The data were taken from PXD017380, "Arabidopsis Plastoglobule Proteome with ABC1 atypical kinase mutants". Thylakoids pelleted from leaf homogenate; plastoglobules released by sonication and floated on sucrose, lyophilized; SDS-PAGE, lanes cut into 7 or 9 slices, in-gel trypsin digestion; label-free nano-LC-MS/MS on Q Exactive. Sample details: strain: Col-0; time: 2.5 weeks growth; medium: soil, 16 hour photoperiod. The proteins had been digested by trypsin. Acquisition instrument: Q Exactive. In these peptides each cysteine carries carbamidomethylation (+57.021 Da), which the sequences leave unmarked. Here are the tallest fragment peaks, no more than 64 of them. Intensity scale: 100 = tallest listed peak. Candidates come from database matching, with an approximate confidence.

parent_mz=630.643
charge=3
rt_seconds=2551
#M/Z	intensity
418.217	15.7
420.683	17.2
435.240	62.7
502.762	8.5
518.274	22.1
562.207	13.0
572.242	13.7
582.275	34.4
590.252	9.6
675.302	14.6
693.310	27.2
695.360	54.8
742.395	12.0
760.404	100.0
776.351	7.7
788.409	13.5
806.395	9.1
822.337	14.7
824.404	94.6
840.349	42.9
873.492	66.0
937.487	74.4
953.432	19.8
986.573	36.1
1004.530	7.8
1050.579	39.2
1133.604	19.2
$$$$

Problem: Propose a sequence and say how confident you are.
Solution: SYEEALM(ox)ILELM(ox)PYR
Estimated confidence: confident, 99%

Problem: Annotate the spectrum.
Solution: y3-NH3 = 418.217 | y3 = 435.240 | y4-CH4SO = 518.274 | y4 = 582.275 | b6-H2O = 675.302 | b6 = 693.310 | y5 = 695.360 | y6-CH4SO = 760.404 | b7-CH4SO = 776.351 | y6-H2O = 806.395 | b7-H2O = 822.337 | y6 = 824.404 | b7 = 840.349 | y7-CH4SO = 873.492 | y7 = 937.487 | b8 = 953.432 | y8-CH4SO = 986.573 | y8 = 1050.579 | y9-CH4SO = 1133.604

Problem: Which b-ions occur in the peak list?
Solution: b6, b7 and b8.

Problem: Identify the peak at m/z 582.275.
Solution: The ion at m/z 582.275 is y4, corresponding to the last 4 residues (MPYR), charge 1+.

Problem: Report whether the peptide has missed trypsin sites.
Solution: It has none.